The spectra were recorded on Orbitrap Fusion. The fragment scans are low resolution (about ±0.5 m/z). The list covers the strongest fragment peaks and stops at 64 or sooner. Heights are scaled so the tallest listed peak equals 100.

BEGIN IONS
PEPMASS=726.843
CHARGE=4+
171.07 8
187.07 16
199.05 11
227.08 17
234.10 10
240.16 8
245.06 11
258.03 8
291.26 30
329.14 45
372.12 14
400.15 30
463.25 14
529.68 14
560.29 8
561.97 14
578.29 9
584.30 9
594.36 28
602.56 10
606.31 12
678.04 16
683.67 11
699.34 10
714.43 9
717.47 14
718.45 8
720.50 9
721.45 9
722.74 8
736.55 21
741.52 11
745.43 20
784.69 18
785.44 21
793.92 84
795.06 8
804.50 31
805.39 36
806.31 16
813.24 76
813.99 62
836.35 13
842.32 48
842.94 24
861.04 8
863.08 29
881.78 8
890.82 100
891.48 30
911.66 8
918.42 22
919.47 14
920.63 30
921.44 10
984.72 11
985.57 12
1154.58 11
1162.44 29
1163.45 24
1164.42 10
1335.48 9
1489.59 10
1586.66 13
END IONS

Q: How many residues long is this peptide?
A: A total of 25 residues.

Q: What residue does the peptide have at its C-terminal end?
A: Lysine, i.e. K.

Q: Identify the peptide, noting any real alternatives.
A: ESEDK[Label:13C(6)15N(2)]PEIEDVGSDEEEEK[Label:13C(6)15N(2)]K[Label:13C(6)15N(2)]DGDK[Label:13C(6)15N(2)]K[Label:13C(6)15N(2)] (firm)

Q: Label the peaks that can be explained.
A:
813.24  y14^2
805.39  b7-H2O
804.50  y14-H2O^2
291.26  y2
920.63  y16^2
1162.44  b10-H2O
863.08  y15^2
1163.45  b10-H2O 13C
918.42  b8-H2O
784.69  y13^2
806.31  b7-H2O 13C
919.47  b8-H2O 13C
463.25  y4
1154.58  y20^2
199.05  b2-H2O
741.52  y12^2
578.29  y5
714.43  y6
560.29  y5-H2O
722.74  p-H2O^4

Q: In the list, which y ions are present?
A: y2, y4, y5, y6, y12, y13, y14, y15, y16 and y20.

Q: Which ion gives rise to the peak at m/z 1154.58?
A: For m/z 1154.58, the assignment is y20^2: the last 20 residues (PEIEDVGSDEEEEKKDGDKK), charge 2+.

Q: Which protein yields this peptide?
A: Heat shock protein HSP 90-alpha (HSP90AA1, P07900), residues 251 to 275.